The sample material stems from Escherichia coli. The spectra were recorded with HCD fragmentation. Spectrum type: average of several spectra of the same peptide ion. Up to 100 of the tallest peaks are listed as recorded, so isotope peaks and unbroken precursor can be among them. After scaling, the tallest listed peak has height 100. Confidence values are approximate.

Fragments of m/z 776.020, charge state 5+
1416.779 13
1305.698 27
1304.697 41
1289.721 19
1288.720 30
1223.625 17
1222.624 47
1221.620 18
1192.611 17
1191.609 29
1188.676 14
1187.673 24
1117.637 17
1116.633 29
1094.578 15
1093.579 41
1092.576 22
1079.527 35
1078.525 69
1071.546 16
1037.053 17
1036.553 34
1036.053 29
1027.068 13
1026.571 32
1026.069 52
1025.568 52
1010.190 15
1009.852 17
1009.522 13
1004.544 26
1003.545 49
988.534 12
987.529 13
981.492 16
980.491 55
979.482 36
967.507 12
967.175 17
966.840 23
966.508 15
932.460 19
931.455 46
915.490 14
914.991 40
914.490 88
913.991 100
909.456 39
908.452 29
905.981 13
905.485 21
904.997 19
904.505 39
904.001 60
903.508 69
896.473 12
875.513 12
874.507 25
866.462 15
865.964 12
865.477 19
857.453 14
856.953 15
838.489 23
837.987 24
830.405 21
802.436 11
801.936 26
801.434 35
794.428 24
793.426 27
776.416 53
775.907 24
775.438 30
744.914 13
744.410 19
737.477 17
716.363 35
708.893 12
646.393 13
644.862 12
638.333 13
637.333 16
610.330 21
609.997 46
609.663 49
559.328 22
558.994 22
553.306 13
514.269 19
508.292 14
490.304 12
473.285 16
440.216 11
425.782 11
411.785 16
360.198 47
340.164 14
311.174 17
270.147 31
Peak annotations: y5 (646.393), y7 (874.507), y8 (1003.545), y9 (1116.633), y10 (1187.673), y11 (1288.720), y11^2 (644.862), y12 (1416.779), y12^2 (708.893), y13^2 (744.410), y14^2 (801.434), y16^2 (913.991), y16^3 (609.663), y17^2 (987.529), y18^2 (1036.053), y26^3 (966.508), y27^3 (1009.522), b7 (737.477), b8^2 (425.782), b9^2 (490.304), b16^2 (837.987), b16^3 (558.994), b17^2 (903.508), b19^2 (1025.568), y15-NH3^2 (856.953), y16-NH3^2 (905.485), y19-H2O^2 (1092.576), internal PQN (340.164), b16^3 13C (559.328), y16^3 13C (609.997), y16^3 13C2 (610.330), y13^2 13C (744.914), y14^2 13C (801.936), y14^2 13C2 (802.436), b16^2 13C (838.489), y15-NH3^2 13C (857.453), y7 13C (875.513), b17^2 13C (904.001), b17^2 13C2 (904.505), b17^2 13C3 (904.997), y16-NH3^2 13C (905.981), y16^2 13C (914.490), y16^2 13C2 (914.991), y16^2 13C3 (915.490), y26^3 13C (966.840), y26^3 13C2 (967.175), y26^3 13C3 (967.507), y8 13C (1004.544), y27^3 13C (1009.852), y27^3 13C2 (1010.190), b19^2 13C (1026.069), b19^2 13C2 (1026.571), b19^2 13C3 (1027.068), y18^2 13C (1036.553), y18^2 13C2 (1037.053), y9 13C (1117.637), y10 13C (1188.676), y11 13C (1289.721)
Possible sequences:
* NKKPVVALESTIISHGMPFPQNAQTAIEVEETIRK [99%]
Modified residues: none | Molecular formula: C171H283N47O53S | Explained intensity: 58% | Cleavages seen: 16 of 34 | Organism: Escherichia coli | Residues the ladder does not order: N1-A7, S10-G16, P20-Q21, V29-E30, E31-K35